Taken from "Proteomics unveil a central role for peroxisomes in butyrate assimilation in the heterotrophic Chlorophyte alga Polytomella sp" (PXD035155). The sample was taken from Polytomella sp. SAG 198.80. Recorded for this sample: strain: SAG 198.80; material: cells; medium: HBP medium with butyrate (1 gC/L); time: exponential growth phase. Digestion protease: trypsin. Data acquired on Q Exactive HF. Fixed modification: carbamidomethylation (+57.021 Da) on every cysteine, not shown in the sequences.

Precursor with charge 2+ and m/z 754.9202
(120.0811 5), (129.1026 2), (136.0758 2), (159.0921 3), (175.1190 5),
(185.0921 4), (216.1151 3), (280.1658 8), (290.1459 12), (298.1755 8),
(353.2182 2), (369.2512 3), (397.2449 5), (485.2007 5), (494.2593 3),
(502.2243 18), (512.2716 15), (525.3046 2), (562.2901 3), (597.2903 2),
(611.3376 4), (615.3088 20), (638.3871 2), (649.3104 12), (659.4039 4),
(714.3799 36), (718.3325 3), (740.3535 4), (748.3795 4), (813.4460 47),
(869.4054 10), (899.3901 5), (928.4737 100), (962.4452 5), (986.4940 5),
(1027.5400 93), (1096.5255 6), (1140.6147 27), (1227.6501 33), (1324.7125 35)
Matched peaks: 175.1190: y1 +R, 290.1459: y2 +D, 502.2243: y4 +PD, 615.3088: y5 +I, 714.3799: y6 +V, 813.4460: y7 +V, 928.4737: y8 +D, 1027.5400: y9 +V, 1140.6147: y10 +L, 1227.6501: y11 +S, 1324.7125: y12 +P, 485.2007: y4-17, 185.0921: internal PS, 280.1658: internal LPS-18, 298.1755: internal LPS, 397.2449: internal PSLV, 512.2716: internal PSLVD, 611.3376: internal PSLVDV
Putative peptide: ALPSLVDVVIPDDR [99%]
Molecular formula: C67H113N17O22
Intensity explained: 84%
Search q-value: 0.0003
Source protein: protein-serine/threonine phosphatase (PPAR00522_LOCUS8211, A0A7S0V1I2)
Precursor neutral mass: 1507.826 Da